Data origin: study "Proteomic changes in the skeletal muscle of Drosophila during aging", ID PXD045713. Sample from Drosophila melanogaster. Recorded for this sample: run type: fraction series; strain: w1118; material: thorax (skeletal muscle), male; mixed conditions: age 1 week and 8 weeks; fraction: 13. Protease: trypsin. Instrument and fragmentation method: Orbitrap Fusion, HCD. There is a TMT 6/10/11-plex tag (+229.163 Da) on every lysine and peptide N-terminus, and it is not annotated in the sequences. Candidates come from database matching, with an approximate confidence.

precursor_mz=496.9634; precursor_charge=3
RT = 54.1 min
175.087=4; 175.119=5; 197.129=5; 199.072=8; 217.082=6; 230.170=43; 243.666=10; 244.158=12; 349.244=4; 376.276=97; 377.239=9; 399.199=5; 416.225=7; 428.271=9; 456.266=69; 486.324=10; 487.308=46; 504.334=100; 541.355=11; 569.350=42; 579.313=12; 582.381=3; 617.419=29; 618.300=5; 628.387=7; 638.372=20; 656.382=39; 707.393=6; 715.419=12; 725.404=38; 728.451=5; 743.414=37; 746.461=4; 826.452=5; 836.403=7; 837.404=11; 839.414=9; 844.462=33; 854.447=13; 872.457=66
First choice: PELSSELQK
Certainty: 90%
Elemental formula: C60[13C]8H115N13[15N]2O21 | Theoretical neutral mass: 1487.8601 Da | Intensity explained: 88% | Backbone bonds with an ion: 7 of 8 | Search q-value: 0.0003 | Protein: Carnosine dipeptidase 2, isoform A (Cndp2, Q8MT58) | Residues: 2-10 | Neutral mass: 1487.868 Da
Fragment ions: 199.072 internal SE-H2O | 217.082 internal SE | 230.170 intact tag | 244.158 y2-NH3++ | 376.276 y1+ | 428.271 a2+ | 456.266 b2+ | 486.324 y2-H2O+ | 487.308 y2-NH3+ | 504.334 y2+ | 541.355 a3+ | 569.350 b3+ | 617.419 y3+ | 628.387 a4+ | 638.372 b4-H2O+ | 656.382 b4+ | 715.419 a5+ | 725.404 b5-H2O+ | 728.451 y4-H2O+ | 743.414 b5+ | 746.461 y4+ | 844.462 a6+ | 854.447 b6-H2O+ | 872.457 b6+